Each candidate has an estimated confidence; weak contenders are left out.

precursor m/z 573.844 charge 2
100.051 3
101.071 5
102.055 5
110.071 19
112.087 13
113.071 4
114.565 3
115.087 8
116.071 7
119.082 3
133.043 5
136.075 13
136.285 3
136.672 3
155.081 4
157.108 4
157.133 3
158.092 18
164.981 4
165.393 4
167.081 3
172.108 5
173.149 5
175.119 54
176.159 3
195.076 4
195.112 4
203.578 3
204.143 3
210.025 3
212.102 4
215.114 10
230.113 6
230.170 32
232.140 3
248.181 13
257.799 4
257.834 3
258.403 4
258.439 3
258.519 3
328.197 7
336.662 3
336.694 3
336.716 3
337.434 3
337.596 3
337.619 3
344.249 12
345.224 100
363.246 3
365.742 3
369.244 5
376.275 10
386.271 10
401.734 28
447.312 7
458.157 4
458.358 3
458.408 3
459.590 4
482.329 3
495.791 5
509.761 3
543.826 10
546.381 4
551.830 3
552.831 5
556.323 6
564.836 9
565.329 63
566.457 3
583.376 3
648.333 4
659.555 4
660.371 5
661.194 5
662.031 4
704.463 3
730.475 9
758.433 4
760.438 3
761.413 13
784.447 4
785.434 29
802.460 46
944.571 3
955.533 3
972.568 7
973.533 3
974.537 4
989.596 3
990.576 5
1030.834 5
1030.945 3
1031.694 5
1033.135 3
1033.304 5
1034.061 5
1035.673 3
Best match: (+229.16)-RLTSDLGR (prob. 0.95)
Modified residues: a TMT 6/10/11-plex tag on the N-terminus
Elemental formula: C45[13C]4H88N15[15N]O15
Matched intensity: 56%
Bond coverage: 5 of 7
From protein: Ribosome-binding protein 1 (Rrbp1, Q99PL5)
Taxon: Mus musculus
Order taken from the database: T3-D5
Assignments: {"175.119": "y1", "232.140": "y2", "345.224": "y3", "648.333": "y6", "761.413": "y7", "386.271": "b1", "802.460": "b5", "401.734": "b5^2", "972.568": "b7", "157.108": "y1-H2O", "158.092": "y1-NH3", "215.114": "y2-NH3", "328.197": "y3-NH3", "482.329": "b2-NH3", "583.376": "b3-NH3", "784.447": "b5-H2O", "785.434": "b5-NH3", "955.533": "b7-NH3", "944.571": "a7", "564.836": "parent-H2O^2", "565.329": "parent-NH3^2", "112.087": "imm. R-NH3", "230.170": "whole tag"}

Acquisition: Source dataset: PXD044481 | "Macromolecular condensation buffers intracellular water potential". Sample from Mus musculus. Proteolysis was carried out with trypsin. Mass spectrometer Q Exactive, fragmentation HCD.